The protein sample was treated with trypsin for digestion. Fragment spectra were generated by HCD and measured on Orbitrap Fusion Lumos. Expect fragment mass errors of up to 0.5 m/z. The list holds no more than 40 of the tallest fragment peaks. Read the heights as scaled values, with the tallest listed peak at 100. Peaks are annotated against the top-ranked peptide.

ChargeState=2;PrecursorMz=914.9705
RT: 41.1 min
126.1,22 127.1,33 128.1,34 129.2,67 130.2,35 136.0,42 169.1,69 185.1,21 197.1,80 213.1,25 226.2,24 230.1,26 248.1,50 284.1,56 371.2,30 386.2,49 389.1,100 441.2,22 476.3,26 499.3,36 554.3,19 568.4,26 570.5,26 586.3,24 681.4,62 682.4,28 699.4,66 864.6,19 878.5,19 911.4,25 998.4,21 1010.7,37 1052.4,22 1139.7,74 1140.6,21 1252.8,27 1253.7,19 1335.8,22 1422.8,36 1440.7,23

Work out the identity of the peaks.
389.1 -> y4; 476.3 -> y5 +S; 864.6 -> y16++; 386.2 -> b3 +TFH; 499.3 -> b4 +L; 586.3 -> b5 +S; 699.4 -> b6 +L; 911.4 -> b8 +PD; 1010.7 -> b9 +V; 1139.7 -> b10 +E; 570.5 -> b10++; 1252.8 -> b11 +L; 1440.7 -> b13 +TS; 371.2 -> y4-H2O; 568.4 -> b5-H2O; 681.4 -> b6-H2O; 1335.8 -> b12-H2O; 1422.8 -> b13-H2O; 682.4 -> b6-H2O isotope; 1140.6 -> b10 isotope; 1253.7 -> b11 isotope

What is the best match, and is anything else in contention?
TFHLSLPDVELTSPVSS
Match probability: 99%
Alternatives: none close

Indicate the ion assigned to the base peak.
The peak at m/z 389.1 is assigned to y4, which represents the last 4 residues (PVSS), charge 1+.